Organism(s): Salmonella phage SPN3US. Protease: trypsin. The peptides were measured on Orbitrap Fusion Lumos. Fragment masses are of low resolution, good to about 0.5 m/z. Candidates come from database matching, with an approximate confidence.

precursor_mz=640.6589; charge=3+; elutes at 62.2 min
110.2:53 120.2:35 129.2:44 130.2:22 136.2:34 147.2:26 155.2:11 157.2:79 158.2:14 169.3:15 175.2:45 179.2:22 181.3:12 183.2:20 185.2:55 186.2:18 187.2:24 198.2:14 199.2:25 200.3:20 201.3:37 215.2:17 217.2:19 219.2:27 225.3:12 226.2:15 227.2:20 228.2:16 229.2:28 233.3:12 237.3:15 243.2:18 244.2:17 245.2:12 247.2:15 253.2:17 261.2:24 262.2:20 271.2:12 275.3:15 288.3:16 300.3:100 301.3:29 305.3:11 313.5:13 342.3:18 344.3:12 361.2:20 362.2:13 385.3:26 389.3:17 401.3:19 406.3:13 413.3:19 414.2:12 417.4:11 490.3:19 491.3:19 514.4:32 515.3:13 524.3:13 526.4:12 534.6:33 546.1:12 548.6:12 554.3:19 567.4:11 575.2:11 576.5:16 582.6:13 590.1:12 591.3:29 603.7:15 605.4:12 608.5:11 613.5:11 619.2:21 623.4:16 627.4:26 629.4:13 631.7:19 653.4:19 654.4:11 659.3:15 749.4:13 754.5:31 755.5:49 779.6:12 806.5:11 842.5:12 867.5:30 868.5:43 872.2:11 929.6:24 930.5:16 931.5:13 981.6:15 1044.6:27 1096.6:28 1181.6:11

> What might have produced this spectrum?
M(ox)NTYNVHDSSQILILR (confidence 99%)

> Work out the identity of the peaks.
immonium H 110.2
immonium Y 136.2
y1-H2O 157.2
y1 175.2
y3++ 201.3
y2-NH3 271.2
y2 288.3
y3 401.3
y4 514.4
y4 13C 515.3
y10++ 591.3
y5 627.4
y6 755.5
y13++ 779.6
y7 842.5
y8 929.6
y8 13C 930.5
y9 1044.6
y10 1181.6

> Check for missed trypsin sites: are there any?
Zero missed sites.

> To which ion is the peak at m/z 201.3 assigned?
m/z 201.3 is assigned as y3++, that is, the last 3 residues (ILR), charge 2+.

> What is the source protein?
Uncharacterized protein (SPN3US_0226, G5DEW9), residues 105 to 120.